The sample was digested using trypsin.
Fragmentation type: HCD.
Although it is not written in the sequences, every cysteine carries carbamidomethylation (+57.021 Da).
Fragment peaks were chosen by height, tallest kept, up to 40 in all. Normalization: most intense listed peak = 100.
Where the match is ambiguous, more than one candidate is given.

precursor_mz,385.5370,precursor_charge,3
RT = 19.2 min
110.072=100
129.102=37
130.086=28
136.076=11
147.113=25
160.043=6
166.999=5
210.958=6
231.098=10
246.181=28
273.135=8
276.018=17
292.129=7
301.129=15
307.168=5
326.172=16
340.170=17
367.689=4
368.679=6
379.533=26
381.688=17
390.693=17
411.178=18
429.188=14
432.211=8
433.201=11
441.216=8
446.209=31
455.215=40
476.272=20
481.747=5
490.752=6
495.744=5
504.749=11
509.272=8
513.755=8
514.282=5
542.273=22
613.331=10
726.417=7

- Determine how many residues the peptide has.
  Its length is 9 residues.

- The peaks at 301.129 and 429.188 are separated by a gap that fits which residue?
  Subtraction gives 128.059, which matches the residue mass of glutamine (Q) (128.059).

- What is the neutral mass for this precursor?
  A neutral mass of 1153.589 Da follows from (m/z − 1.00728) × 3.

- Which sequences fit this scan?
  1) HYQIHTEVK - 99%

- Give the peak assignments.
  110.072 = immonium H, 129.102 = y1-H2O, 130.086 = y1-NH3, 136.076 = immonium Y, 147.113 = y1, 231.098 = int. TE, 246.181 = y2, 273.135 = a2, 292.129 = int. YQ, 301.129 = b2, 307.168 = y5^2, 340.170 = b5^2, 379.533 = parent-H2O^3, 381.688 = b6-H2O^2, 390.693 = b6^2, 411.178 = b3-H2O, 429.188 = b3, 446.209 = b7-H2O^2, 455.215 = b7^2, 476.272 = y4, 495.744 = b8-H2O^2, 504.749 = b8^2, 509.272 = y8^2, 542.273 = b4, 613.331 = y5, 726.417 = y6

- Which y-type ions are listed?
  y1, y2, y4, y5, y6 and y8.

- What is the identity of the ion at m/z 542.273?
  The ion observed at m/z 542.273 is b4. It represents the first 4 residues (HYQI), charge 1+.

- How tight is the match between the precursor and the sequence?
  Compared with the calculated m/z (385.5366), the error amounts to +1.0 ppm.